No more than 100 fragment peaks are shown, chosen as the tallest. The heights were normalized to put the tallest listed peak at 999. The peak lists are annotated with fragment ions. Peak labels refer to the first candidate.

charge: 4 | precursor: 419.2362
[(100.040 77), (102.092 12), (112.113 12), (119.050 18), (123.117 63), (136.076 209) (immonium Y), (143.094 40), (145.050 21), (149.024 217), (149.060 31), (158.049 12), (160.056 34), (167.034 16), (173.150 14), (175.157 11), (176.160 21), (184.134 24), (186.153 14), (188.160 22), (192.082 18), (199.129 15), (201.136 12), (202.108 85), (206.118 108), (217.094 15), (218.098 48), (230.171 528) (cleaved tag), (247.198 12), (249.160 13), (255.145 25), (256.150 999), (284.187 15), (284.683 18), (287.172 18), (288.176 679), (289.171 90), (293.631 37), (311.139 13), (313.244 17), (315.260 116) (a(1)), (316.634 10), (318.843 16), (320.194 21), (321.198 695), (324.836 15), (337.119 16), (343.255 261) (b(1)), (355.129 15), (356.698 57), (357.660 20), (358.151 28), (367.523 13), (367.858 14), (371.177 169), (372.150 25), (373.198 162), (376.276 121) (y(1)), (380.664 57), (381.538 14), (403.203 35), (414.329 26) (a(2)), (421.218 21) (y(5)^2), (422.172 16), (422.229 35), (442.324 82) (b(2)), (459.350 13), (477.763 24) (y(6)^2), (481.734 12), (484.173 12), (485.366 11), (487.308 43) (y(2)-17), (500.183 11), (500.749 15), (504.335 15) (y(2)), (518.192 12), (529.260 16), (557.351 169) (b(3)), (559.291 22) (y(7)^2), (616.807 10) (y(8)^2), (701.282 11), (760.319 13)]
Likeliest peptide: (+229.16)-LVDYLEGIQK(+229.16) with a calcium ion in place of two protons (+37.947 Da) (unlocalised), 90%

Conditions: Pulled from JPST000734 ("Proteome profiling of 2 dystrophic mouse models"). Sample organism: Mus musculus. Conditions of this sample: strain: C57BL/6 background; material: tibialis anterior muscle; health: mixed: healthy and Duchenne muscular dystrophy models; time: 16 weeks of age; multiplexed genotypes: wild type, mdx, mdx52 (3 mice each); fraction: IEF fraction 41. Cleavage enzyme: trypsin. The mass spectrometer used was Q Exactive, with HCD as the fragmentation method.